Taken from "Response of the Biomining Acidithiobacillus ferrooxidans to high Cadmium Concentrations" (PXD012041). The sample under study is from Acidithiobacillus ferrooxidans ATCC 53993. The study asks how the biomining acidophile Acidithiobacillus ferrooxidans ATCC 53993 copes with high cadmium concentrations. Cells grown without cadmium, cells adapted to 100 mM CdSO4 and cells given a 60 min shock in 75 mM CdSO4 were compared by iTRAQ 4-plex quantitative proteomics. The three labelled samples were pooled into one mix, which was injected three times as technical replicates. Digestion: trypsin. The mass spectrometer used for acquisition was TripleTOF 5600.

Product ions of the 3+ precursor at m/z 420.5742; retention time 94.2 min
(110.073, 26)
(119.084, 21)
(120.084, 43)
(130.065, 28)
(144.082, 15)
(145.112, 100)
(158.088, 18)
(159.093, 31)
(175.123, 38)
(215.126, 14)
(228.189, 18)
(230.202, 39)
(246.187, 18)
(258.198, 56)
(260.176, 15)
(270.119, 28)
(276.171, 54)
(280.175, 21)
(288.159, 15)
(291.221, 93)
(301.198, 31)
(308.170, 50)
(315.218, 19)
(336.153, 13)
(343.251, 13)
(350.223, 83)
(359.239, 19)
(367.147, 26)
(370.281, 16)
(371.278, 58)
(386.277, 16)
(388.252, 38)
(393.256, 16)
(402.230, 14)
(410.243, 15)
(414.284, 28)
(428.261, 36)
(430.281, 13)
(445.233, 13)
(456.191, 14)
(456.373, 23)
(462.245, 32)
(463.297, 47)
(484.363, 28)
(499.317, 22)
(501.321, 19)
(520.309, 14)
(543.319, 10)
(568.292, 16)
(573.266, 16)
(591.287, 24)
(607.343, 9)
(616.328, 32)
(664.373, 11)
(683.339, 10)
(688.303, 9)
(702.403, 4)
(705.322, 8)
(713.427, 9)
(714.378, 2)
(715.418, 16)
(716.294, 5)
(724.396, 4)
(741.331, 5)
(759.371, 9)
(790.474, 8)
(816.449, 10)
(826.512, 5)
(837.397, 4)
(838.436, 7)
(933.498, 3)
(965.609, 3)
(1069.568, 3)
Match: [+144.1021]-ILIANEWTR (high)
PTMs: an iTRAQ 4-plex tag on the N-terminus | Monoisotopic mass: 1258.7156 Da | Intensity explained: 23% | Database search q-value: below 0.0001 | Precursor neutral mass: 1258.701 Da
What each peak is: 159.09 -> immonium W, 230.20 -> a1, 258.20 -> b1, 276.17 -> y2, 371.28 -> b2, 445.23 -> y7^2+, 456.37 -> a3, 462.25 -> y3, 484.36 -> b3, 591.29 -> y4, 688.30 -> y5-NH3, 705.32 -> y5